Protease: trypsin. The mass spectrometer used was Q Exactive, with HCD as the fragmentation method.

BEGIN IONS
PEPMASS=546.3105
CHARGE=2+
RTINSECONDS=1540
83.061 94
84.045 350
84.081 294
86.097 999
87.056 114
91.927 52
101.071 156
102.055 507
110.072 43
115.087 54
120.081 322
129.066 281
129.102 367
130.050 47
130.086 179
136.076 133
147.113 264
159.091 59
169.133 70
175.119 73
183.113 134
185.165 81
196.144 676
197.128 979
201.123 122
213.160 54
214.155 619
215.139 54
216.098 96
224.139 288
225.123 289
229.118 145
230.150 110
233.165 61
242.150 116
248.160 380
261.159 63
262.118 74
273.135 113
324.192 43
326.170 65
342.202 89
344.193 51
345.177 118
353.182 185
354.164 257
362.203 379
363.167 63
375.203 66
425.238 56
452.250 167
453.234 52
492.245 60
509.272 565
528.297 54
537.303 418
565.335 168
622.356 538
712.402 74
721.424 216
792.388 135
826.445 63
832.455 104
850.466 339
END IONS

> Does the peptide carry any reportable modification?
No modification to report.

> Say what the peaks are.
imm. E-H2O = 84.045 | imm. K-NH3 = 84.081 | imm. L/I = 86.097 | imm. N = 87.056 | a1 = 101.071 | imm. E = 102.055 | imm. F = 120.081 | y1-H2O = 129.102 | y1-NH3 = 130.086 | y1 = 147.113 | int. VL-CO = 185.165 | int. EV-CO = 201.123 | int. VL = 213.160 | a2 = 214.155 | int. NT = 216.098 | b2-H2O = 224.139 | b2-NH3 = 225.123 | int. EV = 229.118 | y2-H2O = 230.150 | int. LF-CO = 233.165 | b2 = 242.150 | y2 = 248.160 | int. LF = 261.159 | int. FN = 262.118 | int. IEV-H2O = 324.192 | int. IEV = 342.202 | y3-H2O = 344.193 | y3-NH3 = 345.177 | b3-H2O = 353.182 | b3-NH3 = 354.164 | y3 = 362.203 | int. FNT = 363.167 | int. LFN = 375.203 | b4-H2O = 452.250 | b4-NH3 = 453.234 | y4-NH3 = 492.245 | y4 = 509.272 | parent-H2O 2+ = 537.303 | b5-H2O = 565.335 | y5 = 622.356 | b6-H2O = 712.402 | y6 = 721.424 | b7-H2O = 826.445 | y7-H2O = 832.455 | y7 = 850.466

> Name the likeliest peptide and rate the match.
QIEVLFNTK (prob. 99%)

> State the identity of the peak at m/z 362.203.
What appears at m/z 362.203 is y3, namely the last 3 residues (NTK), charge 1+.

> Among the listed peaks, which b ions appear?
b2.

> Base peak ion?
At m/z 86.097: imm. L/I, corresponding to the immonium ion of leucine or isoleucine.

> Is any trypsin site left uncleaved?
There are none.